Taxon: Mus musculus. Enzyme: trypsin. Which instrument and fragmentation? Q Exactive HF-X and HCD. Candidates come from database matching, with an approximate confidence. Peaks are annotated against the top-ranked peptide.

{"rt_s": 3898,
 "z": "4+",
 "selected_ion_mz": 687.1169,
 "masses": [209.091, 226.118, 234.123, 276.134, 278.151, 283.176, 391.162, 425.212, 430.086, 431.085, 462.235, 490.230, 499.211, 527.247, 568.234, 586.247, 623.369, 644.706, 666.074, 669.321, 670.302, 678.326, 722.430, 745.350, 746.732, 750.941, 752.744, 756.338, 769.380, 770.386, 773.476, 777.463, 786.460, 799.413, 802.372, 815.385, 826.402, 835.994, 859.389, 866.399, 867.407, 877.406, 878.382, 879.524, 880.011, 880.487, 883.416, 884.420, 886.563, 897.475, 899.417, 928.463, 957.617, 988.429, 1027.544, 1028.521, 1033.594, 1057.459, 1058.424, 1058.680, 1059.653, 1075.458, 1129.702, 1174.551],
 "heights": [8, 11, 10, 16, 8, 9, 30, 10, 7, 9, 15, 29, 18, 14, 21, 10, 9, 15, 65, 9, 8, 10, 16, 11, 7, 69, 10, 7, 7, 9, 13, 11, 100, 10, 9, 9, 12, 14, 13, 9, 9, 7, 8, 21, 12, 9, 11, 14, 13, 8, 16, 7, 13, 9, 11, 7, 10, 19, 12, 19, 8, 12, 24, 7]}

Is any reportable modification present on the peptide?
No, none.

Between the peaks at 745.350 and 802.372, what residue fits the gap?
Between the peaks lies a gap of 57.022, matching glycine (G), for which the residue mass is 57.021.

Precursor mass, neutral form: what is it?
2744.438 Da, the result of (m/z minus 1.00728) times 4.

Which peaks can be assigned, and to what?
276.13	b2
391.16	b3
462.24	a4
490.23	b4
499.21	PSAGGE internal
722.43	y15²⁺
745.35	b7
750.94	y16²⁺
752.74	y25³⁺
773.48	y7
777.46	y17-H2O²⁺
786.46	y17²⁺
802.37	b8
835.99	y18²⁺
859.39	b9
879.52	y19²⁺
886.56	y8
957.62	y9
988.43	b10
1057.46	b11-H2O
1058.42	b11-NH3
1075.46	b11
1129.70	y11
1174.55	b12

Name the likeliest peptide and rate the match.
1) FQDVPSAGGESVAGGGTVATALDKVVGKK (prob. 0.99)